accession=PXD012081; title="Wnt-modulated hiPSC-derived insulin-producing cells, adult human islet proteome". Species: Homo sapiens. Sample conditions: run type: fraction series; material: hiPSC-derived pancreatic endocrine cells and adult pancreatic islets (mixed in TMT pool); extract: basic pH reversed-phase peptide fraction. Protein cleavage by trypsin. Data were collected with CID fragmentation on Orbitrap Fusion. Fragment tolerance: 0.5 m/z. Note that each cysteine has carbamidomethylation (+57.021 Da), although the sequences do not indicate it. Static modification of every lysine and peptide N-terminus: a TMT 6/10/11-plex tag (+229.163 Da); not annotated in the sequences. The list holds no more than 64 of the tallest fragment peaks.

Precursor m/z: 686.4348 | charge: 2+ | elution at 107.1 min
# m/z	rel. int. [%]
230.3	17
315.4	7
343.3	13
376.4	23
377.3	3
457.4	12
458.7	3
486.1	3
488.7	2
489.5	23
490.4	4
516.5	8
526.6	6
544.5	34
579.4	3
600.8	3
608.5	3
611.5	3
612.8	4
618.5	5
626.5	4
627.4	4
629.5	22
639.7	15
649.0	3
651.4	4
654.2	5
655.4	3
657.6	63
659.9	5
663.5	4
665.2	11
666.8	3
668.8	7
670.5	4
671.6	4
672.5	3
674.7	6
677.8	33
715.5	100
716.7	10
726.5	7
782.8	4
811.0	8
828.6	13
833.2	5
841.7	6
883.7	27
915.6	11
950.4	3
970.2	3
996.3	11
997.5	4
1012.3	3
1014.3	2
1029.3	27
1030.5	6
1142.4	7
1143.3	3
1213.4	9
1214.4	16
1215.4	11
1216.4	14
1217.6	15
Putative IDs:
* INSLPEIK: very strong
Monoisotopic mass: 1370.8539 Da
Precursor error: +0.8 ppm
Explained intensity: 59%
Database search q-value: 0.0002
Order not fixed by the main ion series: none
Assignments:
ion	m/z
a1	315.4
b1	343.3
y1	376.4
y1 13C	377.3
b2	457.4
y2	489.5
y2 13C	490.4
a3	516.5
b3-H2O	526.6
b3	544.5
y3	618.5
a4	629.5
b4	657.6
prec-H2O(2+)	677.8
y4	715.5
a5	726.5
y5	828.6
b6	883.7
y6	915.6